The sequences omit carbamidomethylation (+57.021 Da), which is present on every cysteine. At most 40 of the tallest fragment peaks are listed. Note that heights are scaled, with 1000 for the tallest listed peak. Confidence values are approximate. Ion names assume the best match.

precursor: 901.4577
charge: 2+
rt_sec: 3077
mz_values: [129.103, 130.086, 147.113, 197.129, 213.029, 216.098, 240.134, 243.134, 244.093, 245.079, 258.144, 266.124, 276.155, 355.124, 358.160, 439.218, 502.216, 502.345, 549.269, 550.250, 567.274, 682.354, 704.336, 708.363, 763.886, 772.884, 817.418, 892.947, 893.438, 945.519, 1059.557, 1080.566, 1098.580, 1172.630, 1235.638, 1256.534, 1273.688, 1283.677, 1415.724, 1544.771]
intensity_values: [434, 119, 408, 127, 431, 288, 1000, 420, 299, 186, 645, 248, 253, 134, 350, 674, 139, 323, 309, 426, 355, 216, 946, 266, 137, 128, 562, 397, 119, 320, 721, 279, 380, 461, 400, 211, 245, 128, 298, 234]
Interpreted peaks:
147.11 y1 +K
276.16 y2 +E
439.22 y3 +Y
567.27 y4 +Q
704.34 y5 +H
817.42 y6 +L
945.52 y7 +K
1059.56 y8 +N
1172.63 y9 +L
1415.72 y11 +DQ
708.36 y11++
1544.77 y12 +E
772.88 y12++
258.14 b3 +GSL
502.22 b5 +ED
1098.58 b10
1235.64 b11 +H
682.35 b12++ +Q
763.89 b13++ +Y
129.10 y1-H2O
130.09 y1-NH3
549.27 y4-H2O
550.25 y4-NH3
1283.68 y10-NH3
240.13 b3-H2O
1080.57 b10-H2O
892.95 precursor-NH3++
216.10 int(DQ-CO)
243.13 int(LE)
244.09 int(DQ)
245.08 int(ED)
266.12 int(HQ)
358.16 int(LED)
Proposed peptide: GSLEDQLNKLHQYEK
P(correct): 99%
Molecular formula: C78H124N22O27
Mass error: +0.1 ppm
Share of listed intensity explained: 89%
Bond coverage: 12 of 14
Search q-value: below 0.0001
Neutral mass: 1800.901 Da

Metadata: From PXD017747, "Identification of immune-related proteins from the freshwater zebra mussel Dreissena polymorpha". The sample originates from Dreissena polymorpha. enzyme=trypsin. Acquisition instrument: Q Exactive HF.